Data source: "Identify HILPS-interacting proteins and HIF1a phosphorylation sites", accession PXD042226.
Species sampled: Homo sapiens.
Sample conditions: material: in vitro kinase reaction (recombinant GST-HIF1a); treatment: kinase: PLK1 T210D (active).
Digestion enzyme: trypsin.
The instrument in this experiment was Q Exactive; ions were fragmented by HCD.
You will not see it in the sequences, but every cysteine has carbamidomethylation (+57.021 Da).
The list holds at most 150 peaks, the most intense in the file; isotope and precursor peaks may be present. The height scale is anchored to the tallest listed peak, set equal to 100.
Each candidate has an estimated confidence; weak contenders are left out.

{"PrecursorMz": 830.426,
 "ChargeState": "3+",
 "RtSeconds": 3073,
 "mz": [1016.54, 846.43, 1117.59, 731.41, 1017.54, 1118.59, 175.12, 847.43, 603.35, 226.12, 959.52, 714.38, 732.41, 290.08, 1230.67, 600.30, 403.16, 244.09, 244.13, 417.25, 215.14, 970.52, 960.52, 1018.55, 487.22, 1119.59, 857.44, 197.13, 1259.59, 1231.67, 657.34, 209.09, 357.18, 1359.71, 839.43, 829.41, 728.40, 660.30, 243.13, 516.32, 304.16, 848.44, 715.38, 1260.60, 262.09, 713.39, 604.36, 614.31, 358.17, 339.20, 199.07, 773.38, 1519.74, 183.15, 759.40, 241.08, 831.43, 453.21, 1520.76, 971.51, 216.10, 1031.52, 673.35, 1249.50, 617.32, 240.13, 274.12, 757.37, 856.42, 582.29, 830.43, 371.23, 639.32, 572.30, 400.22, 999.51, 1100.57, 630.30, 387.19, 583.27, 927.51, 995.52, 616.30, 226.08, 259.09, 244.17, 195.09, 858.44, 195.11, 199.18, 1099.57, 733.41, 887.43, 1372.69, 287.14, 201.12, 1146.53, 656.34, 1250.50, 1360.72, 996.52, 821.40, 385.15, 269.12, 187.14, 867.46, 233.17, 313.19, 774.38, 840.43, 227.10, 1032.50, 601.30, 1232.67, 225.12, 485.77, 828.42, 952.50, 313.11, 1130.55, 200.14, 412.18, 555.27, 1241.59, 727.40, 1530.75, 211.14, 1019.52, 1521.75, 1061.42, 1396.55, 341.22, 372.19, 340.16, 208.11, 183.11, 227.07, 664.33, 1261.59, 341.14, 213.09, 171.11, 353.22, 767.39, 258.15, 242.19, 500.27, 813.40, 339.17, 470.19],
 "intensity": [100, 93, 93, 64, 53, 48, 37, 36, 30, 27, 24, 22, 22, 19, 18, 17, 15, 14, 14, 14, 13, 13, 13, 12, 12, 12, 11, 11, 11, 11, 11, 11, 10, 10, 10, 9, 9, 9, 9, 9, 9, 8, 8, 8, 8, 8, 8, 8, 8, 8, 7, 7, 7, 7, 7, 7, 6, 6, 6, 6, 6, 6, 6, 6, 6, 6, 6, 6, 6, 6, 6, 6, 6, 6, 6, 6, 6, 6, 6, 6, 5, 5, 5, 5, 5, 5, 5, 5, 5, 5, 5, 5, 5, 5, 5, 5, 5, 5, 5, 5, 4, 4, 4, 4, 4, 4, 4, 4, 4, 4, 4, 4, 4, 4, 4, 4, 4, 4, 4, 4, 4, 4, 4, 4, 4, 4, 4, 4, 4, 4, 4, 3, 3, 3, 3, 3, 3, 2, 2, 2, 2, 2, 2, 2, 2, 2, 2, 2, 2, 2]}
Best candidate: DKNELKEICELTGIDQSVLER [99%]
Modifications: only the fixed ones
Molecular formula: C104H177N29O39S
Theoretical neutral mass: 2488.2479 Da
Share of listed intensity explained: 79%
Bonds covered: 19 of 20
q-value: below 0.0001
From protein: Unconventional myosin-Ib (MYO1B, O43795)
Position in protein: 302-322
Residues the ladder does not order: D1-K2
Peaks accounted for:
ion	m/z
y_9+	1016.54
y_7+	846.43
y_10+	1117.59
y_6+	731.41
y_9+ M+1	1017.54
y_10+ M+1	1118.59
y_1+	175.12
y_7+ M+1	847.43
y_5+	603.35
b_2-H2O+	226.12
y_8+	959.52
y_6-NH3+	714.38
y_6+ M+1	732.41
internal CE	290.08
y_11+	1230.67
b_5+	600.30
internal EIC	403.16
internal NE	244.09
b_2+	244.13
y_3+	417.25
internal LT	215.14
b_8+	970.52
y_8+ M+1	960.52
y_9+ M+2	1018.55
b_4+	487.22
y_10+ M+2	1119.59
b_7+	857.44
internal LT-H2O	197.13
b_10+	1259.59
y_11+ M+1	1231.67
internal NEL	357.18
y_12+	1359.71
b_7-H2O+	839.43
b_6+	728.40
internal EL	243.13
y_4+	516.32
y_2+	304.16
y_7+ M+2	848.44
b_10+ M+1	1260.60
internal CE-CO	262.09
y_6-H2O+	713.39
y_5+ M+1	604.36
b_3+	358.17
y_13+	1519.74
y_13+ M+1	1520.76
internal QS	216.10
internal KE-H2O	240.13
internal IC	274.12
b_13-NH3++	757.37
b_5-H2O+	582.29
precursor+++	830.43
internal ELK	371.23
y_3-NH3+	400.22
y_9-NH3+	999.51
y_10-NH3+	1100.57
b_10++	630.30
internal TGID	387.19
b_5-NH3+	583.27
internal NE-H2O	226.08
b_7+ M+1	858.44
y_10-H2O+	1099.57
b_11+	1372.69
y_2-NH3+	287.14
y_12+ M+1	1360.72
internal EIC-H2O	385.15
internal LT-CO	187.14
b_7-H2O+ M+1	840.43
b_2-NH3+	227.10
y_11+ M+2	1232.67
internal EL-H2O	225.12
b_8++	485.77
y_7-H2O+	828.42
b_8-H2O+	952.50
b_9+	1130.55
b_10-H2O+	1241.59
b_13+	1530.75
y_13+ M+2	1521.75
internal KNE	372.19
b_3-H2O+	340.16
b_10+ M+2	1261.59
b_3-NH3+	341.14
internal GI	171.11
internal ELK-H2O	353.22
internal KE	258.15
internal LK	242.19
internal ELKE	500.27
internal NEL-H2O	339.17
b_4-NH3+	470.19